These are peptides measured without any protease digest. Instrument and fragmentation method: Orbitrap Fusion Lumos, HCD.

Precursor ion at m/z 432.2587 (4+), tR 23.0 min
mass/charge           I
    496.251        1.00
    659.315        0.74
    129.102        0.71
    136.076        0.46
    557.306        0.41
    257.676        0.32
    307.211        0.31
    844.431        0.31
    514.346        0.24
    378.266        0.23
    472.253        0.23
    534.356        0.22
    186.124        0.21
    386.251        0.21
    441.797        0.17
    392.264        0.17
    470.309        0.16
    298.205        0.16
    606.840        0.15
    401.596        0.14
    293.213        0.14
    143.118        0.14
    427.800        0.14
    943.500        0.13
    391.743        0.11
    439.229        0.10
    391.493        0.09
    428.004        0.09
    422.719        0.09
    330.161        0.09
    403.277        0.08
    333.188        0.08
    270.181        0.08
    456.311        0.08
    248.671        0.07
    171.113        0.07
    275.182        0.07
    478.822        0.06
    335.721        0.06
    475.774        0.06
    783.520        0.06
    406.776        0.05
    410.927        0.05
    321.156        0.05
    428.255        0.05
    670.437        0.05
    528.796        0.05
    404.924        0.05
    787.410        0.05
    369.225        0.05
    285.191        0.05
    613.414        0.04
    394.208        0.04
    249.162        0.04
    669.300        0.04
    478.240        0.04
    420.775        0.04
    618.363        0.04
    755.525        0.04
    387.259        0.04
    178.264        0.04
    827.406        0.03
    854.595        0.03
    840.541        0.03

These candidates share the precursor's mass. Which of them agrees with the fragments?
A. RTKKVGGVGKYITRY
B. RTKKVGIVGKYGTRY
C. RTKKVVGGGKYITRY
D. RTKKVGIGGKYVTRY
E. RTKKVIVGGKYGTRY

Answer: B, RTKKVGIVGKYGTRY. Per candidate, the matched b and y ions number 11 for A, 26 for B, 8 for C, 17 for D and 19 for E.

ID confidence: 0.99
Fragment ions: imm. Y (136.076); internal GI-CO (143.118); internal GI (171.113); internal GK (186.124); b4-H2O^2 (248.671); b4-NH3^2 (249.162); b4^2 (257.676); internal VGI (270.181); internal KVG (285.191); b5-H2O^2 (298.205); b5^2 (307.211); y2-NH3 (321.156); y5^2 (330.161); b6^2 (335.721); b3-NH3 (369.225); b3 (386.251); b7^2 (392.264); y6^2 (394.208); b11^3 (410.927); y7^2 (422.719); p-NH3^4 (428.004); p-NH3^4+i (428.255); y3 (439.229); b8^2 (441.797); b9^2 (470.309); y8^2 (472.253); y4-H2O (478.240); y4 (496.251); b4 (514.346); y9^2 (528.796); b10^2 (534.356); y10^2 (557.306); y11^2 (606.840); b5 (613.414); y5 (659.315); b6 (670.437); a7 (755.525); b7 (783.520); y6 (787.410); y7-NH3 (827.406); y7 (844.431); y8 (943.500)